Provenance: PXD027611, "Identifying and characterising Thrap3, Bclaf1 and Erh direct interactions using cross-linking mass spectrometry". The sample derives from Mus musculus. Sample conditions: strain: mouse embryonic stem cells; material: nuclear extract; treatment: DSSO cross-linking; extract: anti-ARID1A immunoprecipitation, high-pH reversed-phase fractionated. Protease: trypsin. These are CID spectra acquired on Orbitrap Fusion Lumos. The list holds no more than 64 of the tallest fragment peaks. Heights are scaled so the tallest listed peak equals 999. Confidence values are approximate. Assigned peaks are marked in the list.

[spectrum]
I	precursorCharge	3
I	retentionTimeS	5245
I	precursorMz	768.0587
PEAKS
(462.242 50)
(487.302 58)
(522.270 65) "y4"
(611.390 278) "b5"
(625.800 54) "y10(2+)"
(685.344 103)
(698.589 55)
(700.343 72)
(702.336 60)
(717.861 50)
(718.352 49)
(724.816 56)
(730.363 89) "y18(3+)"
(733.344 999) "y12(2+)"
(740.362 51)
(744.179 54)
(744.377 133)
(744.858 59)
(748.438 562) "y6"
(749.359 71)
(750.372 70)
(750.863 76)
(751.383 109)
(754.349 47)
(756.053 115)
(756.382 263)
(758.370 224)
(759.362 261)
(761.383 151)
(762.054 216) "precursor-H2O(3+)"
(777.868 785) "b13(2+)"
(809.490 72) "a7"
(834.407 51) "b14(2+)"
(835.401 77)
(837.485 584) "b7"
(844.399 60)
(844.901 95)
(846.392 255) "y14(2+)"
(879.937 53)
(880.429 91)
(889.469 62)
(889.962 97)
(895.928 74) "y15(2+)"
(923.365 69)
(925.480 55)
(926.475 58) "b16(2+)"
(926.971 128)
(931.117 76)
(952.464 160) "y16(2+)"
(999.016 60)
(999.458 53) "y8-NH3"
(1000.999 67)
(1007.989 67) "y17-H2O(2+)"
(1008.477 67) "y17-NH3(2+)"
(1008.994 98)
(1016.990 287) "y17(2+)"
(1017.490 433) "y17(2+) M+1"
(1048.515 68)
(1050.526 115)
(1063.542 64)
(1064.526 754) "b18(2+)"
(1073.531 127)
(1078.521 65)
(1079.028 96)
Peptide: IRELVPESQAYMDLLAFER with a sodium ion in place of a proton (+21.982 Da) (unlocalised)
Confidence in the match: 90%
Could also be: none close
Precursor neutral mass: 2301.154 Da